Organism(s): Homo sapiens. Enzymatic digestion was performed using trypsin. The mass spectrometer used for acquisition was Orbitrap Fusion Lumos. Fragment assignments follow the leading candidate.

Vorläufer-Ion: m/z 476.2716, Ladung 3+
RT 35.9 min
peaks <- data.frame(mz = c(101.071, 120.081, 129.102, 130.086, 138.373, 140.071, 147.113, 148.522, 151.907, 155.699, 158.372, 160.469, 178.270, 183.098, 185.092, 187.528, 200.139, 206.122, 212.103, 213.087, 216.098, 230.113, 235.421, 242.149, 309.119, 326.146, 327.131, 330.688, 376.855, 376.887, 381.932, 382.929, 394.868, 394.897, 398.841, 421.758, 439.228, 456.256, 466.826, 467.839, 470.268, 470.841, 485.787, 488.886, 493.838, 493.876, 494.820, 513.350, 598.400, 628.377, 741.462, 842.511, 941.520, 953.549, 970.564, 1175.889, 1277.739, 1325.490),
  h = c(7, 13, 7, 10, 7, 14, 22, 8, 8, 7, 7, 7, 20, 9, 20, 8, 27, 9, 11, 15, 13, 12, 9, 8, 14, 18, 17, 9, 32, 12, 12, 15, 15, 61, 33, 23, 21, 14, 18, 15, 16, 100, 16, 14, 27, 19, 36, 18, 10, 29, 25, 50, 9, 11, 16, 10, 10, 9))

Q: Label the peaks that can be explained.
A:
- a1, 101.071
- y1-H2O, 129.102
- y1-NH3, 130.086
- y1, 147.113
- b2-H2O, 212.103
- b2-NH3, 213.087
- b2, 230.113
- b3-H2O, 326.146
- b3-NH3, 327.131
- y7^2+, 421.758
- b4-H2O, 439.228
- precursor-H2O^3+, 470.268
- y8^2+, 485.787
- y4, 513.350
- y5, 628.377
- y6, 741.462
- y7, 842.511
- y8-NH3, 953.549
- y8, 970.564

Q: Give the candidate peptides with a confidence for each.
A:
1. QTNIQTLDRPIK	0.99

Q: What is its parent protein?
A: BTB/POZ domain-containing protein KCTD16 (KCTD16, Q68DU8), residues 336 to 347.